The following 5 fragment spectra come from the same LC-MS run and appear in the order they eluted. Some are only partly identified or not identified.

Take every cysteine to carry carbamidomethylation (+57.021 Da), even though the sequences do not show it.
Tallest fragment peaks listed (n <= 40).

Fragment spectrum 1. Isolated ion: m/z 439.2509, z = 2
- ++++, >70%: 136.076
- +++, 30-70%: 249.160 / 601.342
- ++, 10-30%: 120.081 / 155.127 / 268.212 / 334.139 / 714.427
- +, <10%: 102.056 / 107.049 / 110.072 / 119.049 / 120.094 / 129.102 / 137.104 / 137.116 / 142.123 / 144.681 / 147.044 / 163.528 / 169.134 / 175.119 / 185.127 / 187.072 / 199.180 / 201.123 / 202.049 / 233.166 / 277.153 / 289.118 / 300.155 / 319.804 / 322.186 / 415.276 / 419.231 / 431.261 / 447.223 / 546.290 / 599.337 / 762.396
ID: YIGPLTIT (very low)
Neutral mass: 876.487 Da
Assigned peaks:
102.056  y_1-18
136.076  imm Y
249.160  a_2
277.153  b_2
714.427  y_7

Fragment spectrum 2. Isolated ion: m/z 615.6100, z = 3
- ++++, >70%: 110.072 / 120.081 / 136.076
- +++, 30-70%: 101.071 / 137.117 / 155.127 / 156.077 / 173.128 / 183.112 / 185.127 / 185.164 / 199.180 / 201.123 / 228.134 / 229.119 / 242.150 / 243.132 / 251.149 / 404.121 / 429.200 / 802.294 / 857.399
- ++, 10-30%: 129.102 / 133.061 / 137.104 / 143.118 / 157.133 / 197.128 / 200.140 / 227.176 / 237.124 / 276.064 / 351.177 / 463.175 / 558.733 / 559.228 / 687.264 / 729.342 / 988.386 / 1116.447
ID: LN[Deamidated]CQVIGASVDSHFCH (low); LNCQ[Deamidated]VIGASVDSHFCH (very low); LNCQVIGASVDSHFCH selected as M+1 (very low)
Protein match: Peroxiredoxin-1 (PRDX1, Q06830)
Taxon: Homo sapiens
Neutral mass: 1843.808 Da
Assigned peaks under the best match:
101.071  imm Q
110.072  imm H
120.081  imm F
156.077  y_1
201.123  a_2
229.119  b_2
242.150  internal IGA
404.121  internal N[Deamidated]CQ
463.175  y_3
558.733  y_10^2
687.264  y_5
802.294  y_6
988.386  y_8
1116.447  y_10

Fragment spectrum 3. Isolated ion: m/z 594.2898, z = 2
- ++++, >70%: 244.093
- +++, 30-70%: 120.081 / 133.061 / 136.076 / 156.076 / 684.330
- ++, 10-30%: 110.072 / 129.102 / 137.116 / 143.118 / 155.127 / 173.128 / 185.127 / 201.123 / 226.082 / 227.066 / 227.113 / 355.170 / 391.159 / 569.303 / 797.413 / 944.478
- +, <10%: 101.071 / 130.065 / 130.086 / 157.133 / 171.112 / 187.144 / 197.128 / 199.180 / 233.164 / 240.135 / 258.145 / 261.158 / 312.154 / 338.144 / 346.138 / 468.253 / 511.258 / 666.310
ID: DQFLDTLQAH (very high)
Precursor mass error: +2.7 ppm
Protein match: Condensin complex subunit 1 (NCAPD2, Q15021)
Taxon: Homo sapiens
Neutral mass: 1186.565 Da
Assigned peaks:
101.071  imm Q
110.072  imm H
120.081  imm F
156.076  y_1
226.082  b_2-18
227.066  b_2-17
227.113  y_2
233.164  internal FL-28
244.093  b_2
261.158  internal FL
338.144  y_3-17
355.170  y_3
391.159  b_3
468.253  y_4
569.303  y_5
666.310  y_6-18
684.330  y_6
797.413  y_7
944.478  y_8

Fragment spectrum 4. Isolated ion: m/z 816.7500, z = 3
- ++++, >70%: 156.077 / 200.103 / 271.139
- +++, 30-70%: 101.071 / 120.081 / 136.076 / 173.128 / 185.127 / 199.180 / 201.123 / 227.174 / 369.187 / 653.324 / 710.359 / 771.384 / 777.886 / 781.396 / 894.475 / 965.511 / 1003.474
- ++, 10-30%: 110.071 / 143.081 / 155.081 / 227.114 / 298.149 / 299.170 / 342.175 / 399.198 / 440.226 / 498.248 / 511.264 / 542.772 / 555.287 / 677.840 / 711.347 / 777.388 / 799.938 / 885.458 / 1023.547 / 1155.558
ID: GAAAQGQTQTVAAQAQALAAQAAAAAH selected as M+1 (high)
Protein match: Phosphatidylinositol 4-kinase type 2-alpha (PI4K2A, Q9BTU6)
Taxon: Homo sapiens
Neutral mass: 2447.228 Da (M+1 peak)
Assigned peaks:
101.071  a_2
110.071  imm H
143.081  internal AA
156.077  y_1
173.128  internal TV-28
185.127  internal AL
200.103  b_3
201.123  internal TV
227.114  y_2
271.139  b_4
298.149  y_3
342.175  internal AAAQ
369.187  y_4
399.198  b_5
440.226  y_5
511.264  y_6
710.359  y_8
781.396  y_9
894.475  y_10
965.511  y_11
1155.558  b_13

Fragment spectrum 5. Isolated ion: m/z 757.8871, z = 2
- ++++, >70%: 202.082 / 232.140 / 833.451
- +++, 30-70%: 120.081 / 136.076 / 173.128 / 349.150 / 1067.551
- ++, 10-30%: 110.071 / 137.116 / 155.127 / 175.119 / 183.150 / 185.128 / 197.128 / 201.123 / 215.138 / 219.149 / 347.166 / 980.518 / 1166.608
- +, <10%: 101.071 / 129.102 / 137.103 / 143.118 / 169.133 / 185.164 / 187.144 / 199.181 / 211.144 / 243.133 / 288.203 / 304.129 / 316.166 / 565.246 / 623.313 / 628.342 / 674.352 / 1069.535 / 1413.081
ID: SNFVSFPLYLN[Deamidated]GR (very high)
Precursor mass error: +2.1 ppm
Protein match: Heat shock protein 75 kDa, mitochondrial (TRAP1, Q12931)
Taxon: Homo sapiens
Neutral mass: 1513.760 Da
Assigned peaks:
120.081  imm F
136.076  imm Y
175.119  y_1
183.150  internal PL-28
202.082  b_2
211.144  internal PL
232.140  y_2
347.166  y_3
349.150  b_3
623.313  y_5
833.451  y_7
980.518  y_8
1067.551  y_9

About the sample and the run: Derived from Homo sapiens. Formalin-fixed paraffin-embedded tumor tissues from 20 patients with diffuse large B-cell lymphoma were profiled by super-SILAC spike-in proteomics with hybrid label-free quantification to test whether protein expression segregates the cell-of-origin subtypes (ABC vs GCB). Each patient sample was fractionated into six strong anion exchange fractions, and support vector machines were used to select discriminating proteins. Experimental condition: material: formalin-fixed paraffin-embedded tumor tissue; clinical group: diffuse large B-cell lymphoma; mixed: patient tumor and super-SILAC cell line standard; extract: tryptic peptides, strong anion exchange fractionation. Precursors were fragmented using HCD.